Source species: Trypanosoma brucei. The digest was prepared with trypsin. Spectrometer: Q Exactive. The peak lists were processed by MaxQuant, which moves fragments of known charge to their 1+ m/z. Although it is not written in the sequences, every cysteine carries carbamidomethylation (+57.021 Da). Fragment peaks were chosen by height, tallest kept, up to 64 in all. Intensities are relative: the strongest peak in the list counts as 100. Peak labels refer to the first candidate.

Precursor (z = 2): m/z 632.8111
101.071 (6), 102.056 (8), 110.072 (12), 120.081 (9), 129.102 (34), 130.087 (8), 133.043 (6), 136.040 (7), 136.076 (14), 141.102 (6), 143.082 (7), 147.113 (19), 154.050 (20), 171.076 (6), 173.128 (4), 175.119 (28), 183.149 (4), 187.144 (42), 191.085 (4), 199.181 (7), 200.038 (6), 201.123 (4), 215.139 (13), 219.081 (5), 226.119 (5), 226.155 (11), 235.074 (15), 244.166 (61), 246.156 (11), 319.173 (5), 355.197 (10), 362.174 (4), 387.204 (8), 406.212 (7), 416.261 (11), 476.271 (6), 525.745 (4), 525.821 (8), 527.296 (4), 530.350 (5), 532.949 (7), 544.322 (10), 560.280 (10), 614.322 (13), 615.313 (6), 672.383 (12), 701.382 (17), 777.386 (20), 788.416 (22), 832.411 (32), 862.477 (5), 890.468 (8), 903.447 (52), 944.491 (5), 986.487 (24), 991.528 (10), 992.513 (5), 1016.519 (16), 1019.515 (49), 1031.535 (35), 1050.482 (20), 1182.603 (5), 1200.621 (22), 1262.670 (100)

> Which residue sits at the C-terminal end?
Arginine, i.e. R.

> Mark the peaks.
903.447 y8, 187.144 a2, 832.411 y7, 175.119 y1, 986.487 y9-CH4SO, 1050.482 y9, 215.139 b2, 672.383 y6, 416.261 y4, 246.156 y2, 544.322 y5, 101.071 immonium Q, 133.043 immonium C(cam), 362.174 b3, 525.745 y9^2, 527.296 y5-NH3

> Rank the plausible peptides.
TLM[Oxidation]ACQQGIAR, probability 99%